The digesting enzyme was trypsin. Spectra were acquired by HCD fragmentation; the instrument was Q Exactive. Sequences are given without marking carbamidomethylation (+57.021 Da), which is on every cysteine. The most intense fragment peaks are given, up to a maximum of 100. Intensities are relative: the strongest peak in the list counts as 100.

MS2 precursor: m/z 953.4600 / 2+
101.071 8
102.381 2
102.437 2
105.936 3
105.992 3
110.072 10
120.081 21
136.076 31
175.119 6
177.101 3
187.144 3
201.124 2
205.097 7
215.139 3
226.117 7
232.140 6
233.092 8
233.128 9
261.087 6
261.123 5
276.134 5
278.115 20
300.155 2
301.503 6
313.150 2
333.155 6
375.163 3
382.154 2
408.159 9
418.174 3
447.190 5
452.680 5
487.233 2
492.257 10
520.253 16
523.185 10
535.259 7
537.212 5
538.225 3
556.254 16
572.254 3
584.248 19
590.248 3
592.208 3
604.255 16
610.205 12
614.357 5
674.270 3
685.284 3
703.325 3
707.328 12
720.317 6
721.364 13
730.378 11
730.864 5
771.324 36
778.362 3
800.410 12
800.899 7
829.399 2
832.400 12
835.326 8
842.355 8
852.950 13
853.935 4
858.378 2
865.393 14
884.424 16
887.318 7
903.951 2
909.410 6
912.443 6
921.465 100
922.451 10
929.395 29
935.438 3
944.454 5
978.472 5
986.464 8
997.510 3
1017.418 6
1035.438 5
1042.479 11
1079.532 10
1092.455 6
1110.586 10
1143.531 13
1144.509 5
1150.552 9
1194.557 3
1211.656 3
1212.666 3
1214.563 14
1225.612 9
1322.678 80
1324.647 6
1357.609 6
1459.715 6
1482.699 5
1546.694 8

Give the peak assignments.
ion	m/z
y1 +R	175.119
y4 +SWS	535.259
y6 +SV	721.364
y7 +Y	884.424
y8 +I	997.510
y9 +L	1110.586
y10 +D	1225.612
y11 +P	1322.678
y12 +H	1459.715
y12(2+)	730.378
y14(2+) +GM(+15.99)	832.400
b3 +LEG	300.155
b4 +M(+15.99)	447.190
b5 +H	584.248
b8 +PDL	909.410
b5-64	520.253
a2	215.139
a5	556.254
parent-64(2+)	921.465
parent-18(2+)	944.454
M(+15.99)HP internal	382.154
immonium H	110.072
immonium Y	136.076

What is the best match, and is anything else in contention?
1. LEGM(+15.99)HPDLIYSVSWSR, very high, 99%

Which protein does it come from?
Coronin (CORO1B, A0A8V0ZQD9, Gallus gallus), residues 171 to 186.

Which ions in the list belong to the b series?
b3, b4, b5 and b8.

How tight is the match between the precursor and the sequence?
Theoretical m/z = 953.4618, thus error = -1.9 ppm.

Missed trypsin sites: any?
Zero missed sites.